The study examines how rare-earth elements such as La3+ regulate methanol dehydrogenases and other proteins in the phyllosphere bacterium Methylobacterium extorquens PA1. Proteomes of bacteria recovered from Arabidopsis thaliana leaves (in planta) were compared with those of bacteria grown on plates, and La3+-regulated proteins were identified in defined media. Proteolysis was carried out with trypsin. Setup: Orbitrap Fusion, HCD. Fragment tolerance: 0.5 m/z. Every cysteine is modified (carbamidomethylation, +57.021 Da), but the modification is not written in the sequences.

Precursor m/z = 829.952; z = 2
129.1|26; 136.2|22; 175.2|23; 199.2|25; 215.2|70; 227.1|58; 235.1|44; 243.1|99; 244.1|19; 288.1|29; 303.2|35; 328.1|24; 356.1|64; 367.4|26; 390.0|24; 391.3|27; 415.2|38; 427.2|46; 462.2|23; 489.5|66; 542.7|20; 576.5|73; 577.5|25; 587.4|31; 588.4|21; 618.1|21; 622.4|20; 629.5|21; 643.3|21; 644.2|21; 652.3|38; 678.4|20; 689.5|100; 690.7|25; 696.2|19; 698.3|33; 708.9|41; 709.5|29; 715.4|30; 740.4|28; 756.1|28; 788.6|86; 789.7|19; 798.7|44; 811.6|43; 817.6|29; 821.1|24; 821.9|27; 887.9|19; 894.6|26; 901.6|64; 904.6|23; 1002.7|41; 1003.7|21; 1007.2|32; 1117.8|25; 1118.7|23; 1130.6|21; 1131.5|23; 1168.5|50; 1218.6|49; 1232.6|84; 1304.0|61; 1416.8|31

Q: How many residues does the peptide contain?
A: The peptide is 15 residues long.

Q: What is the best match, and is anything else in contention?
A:
1. IELADDTLVISGEKR [99%]

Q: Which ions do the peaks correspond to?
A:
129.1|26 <?>; 136.2|22 <?>; 175.2|23 <y1>; 199.2|25 <?>; 215.2|70 <a2>; 227.1|58 <?>; 235.1|44 <?>; 243.1|99 <b2>; 244.1|19 <?>; 288.1|29 <?>; 303.2|35 <y2>; 328.1|24 <a3>; 356.1|64 <b3>; 367.4|26 <?>; 390.0|24 <?>; 391.3|27 <?>; 415.2|38 <?>; 427.2|46 <b4>; 462.2|23 <?>; 489.5|66 <y4>; 542.7|20 <?>; 576.5|73 <y5>; 577.5|25 <y5 isotope>; 587.4|31 <?>; 588.4|21 <?>; 618.1|21 <?>; 622.4|20 <?>; 629.5|21 <?>; 643.3|21 <?>; 644.2|21 <?>; 652.3|38 <y12++>; 678.4|20 <?>; 689.5|100 <y6>; 690.7|25 <y6 isotope>; 696.2|19 <?>; 698.3|33 <?>; 708.9|41 <y13++>; 709.5|29 <?>; 715.4|30 <?>; 740.4|28 <b7-H2O>; 756.1|28 <?>; 788.6|86 <y7>; 789.7|19 <y7 isotope>; 798.7|44 <?>; 811.6|43 <?>; 817.6|29 <?>; 821.1|24 <p-H2O++>; 821.9|27 <?>; 887.9|19 <?>; 894.6|26 <?>; 901.6|64 <y8>; 904.6|23 <?>; 1002.7|41 <y9>; 1003.7|21 <y9 isotope>; 1007.2|32 <?>; 1117.8|25 <y10>; 1118.7|23 <?>; 1130.6|21 <?>; 1131.5|23 <?>; 1168.5|50 <?>; 1218.6|49 <?>; 1232.6|84 <y11>; 1304.0|61 <y12>; 1416.8|31 <y13>

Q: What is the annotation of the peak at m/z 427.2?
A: Ion: b4. m/z: 427.2. Corresponds to the first 4 residues (IELA), charge 1+.

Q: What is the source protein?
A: Hsp20/alpha crystallin family protein (KEC54_19230, A0A1P8QR97), residues 78 to 92 (other genes whose proteins hold it: 1).